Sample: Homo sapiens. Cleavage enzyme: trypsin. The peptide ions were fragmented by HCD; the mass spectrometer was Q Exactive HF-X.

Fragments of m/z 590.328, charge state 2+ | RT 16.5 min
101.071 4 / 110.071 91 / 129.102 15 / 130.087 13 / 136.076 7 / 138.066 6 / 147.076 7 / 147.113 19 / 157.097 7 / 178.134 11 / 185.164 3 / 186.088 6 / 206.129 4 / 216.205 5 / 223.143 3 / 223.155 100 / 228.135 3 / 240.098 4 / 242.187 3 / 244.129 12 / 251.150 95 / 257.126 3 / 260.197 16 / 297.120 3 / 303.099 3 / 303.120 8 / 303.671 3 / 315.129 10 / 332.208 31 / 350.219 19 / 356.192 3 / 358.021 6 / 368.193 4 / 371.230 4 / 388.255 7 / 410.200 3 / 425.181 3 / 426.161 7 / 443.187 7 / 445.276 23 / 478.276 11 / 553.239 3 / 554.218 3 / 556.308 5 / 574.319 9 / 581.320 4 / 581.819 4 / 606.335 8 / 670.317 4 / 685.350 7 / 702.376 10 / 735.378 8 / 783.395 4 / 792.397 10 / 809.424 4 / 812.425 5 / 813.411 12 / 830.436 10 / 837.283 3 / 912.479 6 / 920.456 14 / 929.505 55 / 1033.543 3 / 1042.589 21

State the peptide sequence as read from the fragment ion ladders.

The precursor m/z of 590.328 at charge 2+ translates to a neutral mass of 1178.641 Da.

From a start of water plus a proton (19.018), the y ions read from the C-terminal end:
y1 147.113: +128.095 = K
y2 260.197: +113.084 = L/I
y3 388.255: +128.058 = Q
y4 445.276: +57.021 = G
y5 574.319: +129.043 = E
y6 702.376: +128.057 = Q
y7 830.436: +128.060 = Q
y8 929.505: +99.069 = V
y9 1042.589: +113.084 = L/I
Gap from the last y ion to MH+: 137.06 = H

b ladder, starting at 1.007 for a proton, read from the N-terminus:
b2 251.150: +250.143 = possibly H + L/I
b3 350.219: +99.069 = V
b4 478.276: +128.057 = Q
b5 606.335: +128.059 = Q
b6 735.378: +129.043 = E
b7 792.397: +57.019 = G
b8 920.456: +128.059 = Q
b9 1033.543: +113.087 = L/I
Whole peptide (MH+, less water) minus the last b ion: 128.10 = K

Record: peptide HLVQQEGQLK, matched; mass 1178.641 Da, calculated. Caveat: nothing in these steps tells L from I.

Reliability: secure, 99%
Peak assignments: y1 (147.11); y2 (260.20); y3 (388.26); y4 (445.28); y5 (574.32); y6 (702.38); y7 (830.44); y8 (929.51); y9 (1042.59); b2 (251.15); b3 (350.22); b4 (478.28); b5 (606.34); b5²⁺ (303.67); b6 (735.38); b6²⁺ (368.19); b7 (792.40); b8 (920.46); b9 (1033.54); y1-H2O (129.10); y1-NH3 (130.09); y2-H2O (242.19); y3-NH3 (371.23); y5-H2O (556.31); y6-NH3 (685.35); y7-H2O (812.43); y7-NH3 (813.41); y8-NH3 (912.48); b3-H2O (332.21); a2 (223.16); prec-H2O²⁺ (581.32); prec-NH3²⁺ (581.82); int. GQ (186.09); int. VQ (228.14); int. QQ (257.13); int. QEG-H2O (297.12); int. QEG (315.13); int. VQQ (356.19); int. QQEG (443.19); immonium Q (101.07); immonium H (110.07)